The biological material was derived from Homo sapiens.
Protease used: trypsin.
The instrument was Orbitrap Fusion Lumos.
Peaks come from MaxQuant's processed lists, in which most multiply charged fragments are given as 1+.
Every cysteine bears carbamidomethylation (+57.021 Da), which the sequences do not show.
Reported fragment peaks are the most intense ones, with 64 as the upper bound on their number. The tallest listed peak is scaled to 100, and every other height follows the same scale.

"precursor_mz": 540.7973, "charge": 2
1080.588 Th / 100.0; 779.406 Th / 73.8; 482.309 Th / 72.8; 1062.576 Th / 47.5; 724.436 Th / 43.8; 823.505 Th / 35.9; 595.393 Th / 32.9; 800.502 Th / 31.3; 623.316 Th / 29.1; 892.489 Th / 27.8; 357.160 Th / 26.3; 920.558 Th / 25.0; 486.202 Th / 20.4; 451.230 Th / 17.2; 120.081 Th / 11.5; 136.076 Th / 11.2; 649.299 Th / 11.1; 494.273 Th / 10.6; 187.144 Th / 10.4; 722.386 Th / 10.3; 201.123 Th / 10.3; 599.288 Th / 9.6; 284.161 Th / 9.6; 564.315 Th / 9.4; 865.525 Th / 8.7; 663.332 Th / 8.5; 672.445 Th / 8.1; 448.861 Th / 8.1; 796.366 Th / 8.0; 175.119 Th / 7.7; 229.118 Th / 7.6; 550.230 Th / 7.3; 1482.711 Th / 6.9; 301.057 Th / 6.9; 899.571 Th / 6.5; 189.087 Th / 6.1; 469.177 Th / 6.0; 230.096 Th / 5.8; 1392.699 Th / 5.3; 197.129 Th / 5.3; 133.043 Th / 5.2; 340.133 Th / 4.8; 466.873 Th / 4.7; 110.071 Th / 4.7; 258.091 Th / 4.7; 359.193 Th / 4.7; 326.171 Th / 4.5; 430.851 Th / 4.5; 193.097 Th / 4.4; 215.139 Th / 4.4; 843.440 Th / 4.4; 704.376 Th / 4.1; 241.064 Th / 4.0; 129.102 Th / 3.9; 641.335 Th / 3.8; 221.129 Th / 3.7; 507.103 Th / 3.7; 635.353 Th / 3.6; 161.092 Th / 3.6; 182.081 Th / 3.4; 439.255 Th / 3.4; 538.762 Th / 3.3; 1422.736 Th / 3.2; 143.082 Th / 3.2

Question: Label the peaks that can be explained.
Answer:
y1	175.119
y4	482.309
y5	595.393
y6	724.436
y7	823.505
y8	920.558
b2	258.091
b3	357.160
b4	486.202
b5	599.288
a1	133.043
a2	230.096
prec	1080.588
int(PVE)	326.171
int(PVEI)	439.255

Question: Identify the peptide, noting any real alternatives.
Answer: CPVEIPPIR
Probability correct: 0.99

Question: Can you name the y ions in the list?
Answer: y1, y4, y5, y6, y7 and y8.

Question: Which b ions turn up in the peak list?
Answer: b2, b3, b4 and b5.

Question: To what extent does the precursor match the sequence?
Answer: The calculated m/z is 540.7972, so the error is +0.3 ppm.

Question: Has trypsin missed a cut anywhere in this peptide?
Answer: No site was missed.